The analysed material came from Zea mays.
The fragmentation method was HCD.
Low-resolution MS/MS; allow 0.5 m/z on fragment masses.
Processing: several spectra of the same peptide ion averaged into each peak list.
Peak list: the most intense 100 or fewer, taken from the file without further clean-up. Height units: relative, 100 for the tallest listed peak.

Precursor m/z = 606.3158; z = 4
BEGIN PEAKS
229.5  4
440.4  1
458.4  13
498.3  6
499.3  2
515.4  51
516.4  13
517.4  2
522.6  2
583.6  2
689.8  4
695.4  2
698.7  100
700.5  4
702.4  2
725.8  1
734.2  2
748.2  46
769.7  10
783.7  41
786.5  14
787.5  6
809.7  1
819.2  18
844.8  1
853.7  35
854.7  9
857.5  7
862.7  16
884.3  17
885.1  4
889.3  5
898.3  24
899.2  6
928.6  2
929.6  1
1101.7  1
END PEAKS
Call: RFFAGDRPGYLDVAASALGPWR 0.90
PTMs: none
Calculated mass: 2421.2342 Da
Annotated peaks:
mz,ion
698.7,b12++
515.4,y4
748.2,b13++
783.7,b14++
853.7,b16-H2O++
898.3,b17++
819.2,b15++
862.7,b16++
786.5,y7
516.4,y4 iso1
458.4,y3
857.5,y8
498.3,y4-NH3
889.3,b17-H2O++
928.6,y9
499.3,y4-NH3 iso1